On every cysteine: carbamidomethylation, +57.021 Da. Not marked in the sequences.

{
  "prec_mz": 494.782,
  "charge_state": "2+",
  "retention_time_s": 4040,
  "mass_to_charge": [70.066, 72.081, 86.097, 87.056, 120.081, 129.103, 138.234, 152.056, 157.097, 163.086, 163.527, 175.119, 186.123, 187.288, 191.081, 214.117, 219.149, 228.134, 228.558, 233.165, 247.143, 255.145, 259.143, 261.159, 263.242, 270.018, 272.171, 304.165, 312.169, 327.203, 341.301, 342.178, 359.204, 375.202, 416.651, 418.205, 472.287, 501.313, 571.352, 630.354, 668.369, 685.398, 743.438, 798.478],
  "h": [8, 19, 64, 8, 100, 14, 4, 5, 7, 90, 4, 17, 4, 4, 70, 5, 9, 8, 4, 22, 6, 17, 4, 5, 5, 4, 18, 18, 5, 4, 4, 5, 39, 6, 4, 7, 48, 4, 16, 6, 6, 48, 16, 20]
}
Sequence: (carb)-FLNVLSPR (confident)
Calculated mass: 987.5502 Da | Bond coverage: 7 of 7 | Species: Homo sapiens | Residues the ladder does not order: none
Assignments: y1 at 175.119 | y2 at 272.171 | y3 at 359.204 | y4 at 472.287 | y5 at 571.352 | y6 at 685.398 | y7 at 798.478 | b1 at 191.081 | b2 at 304.165 | b3 at 418.205 | b5 at 630.354 | y2-NH3 at 255.145 | y3-NH3 at 342.178 | y4-NH3^2+ at 228.134 | y6-NH3 at 668.369 | a1 at 163.086 | int(NV-CO) at 186.123 | int(NV) at 214.117 | int(LNV) at 327.203 | Imm-P at 70.066 | Imm-V at 72.081 | Imm-L/I at 86.097 | Imm-N at 87.056 | Imm-F at 120.081

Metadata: Organism: Homo sapiens. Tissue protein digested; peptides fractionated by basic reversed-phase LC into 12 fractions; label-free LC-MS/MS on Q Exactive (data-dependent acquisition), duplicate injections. Experimental condition: material: lung tissue; clinical group: lung squamous cell carcinoma tumor; method: label-free LC-MS/MS, Q Exactive, basic reversed-phase fractionation; fraction: bRPLC fraction 04. enzyme=trypsin. Fragmentation technique: HCD.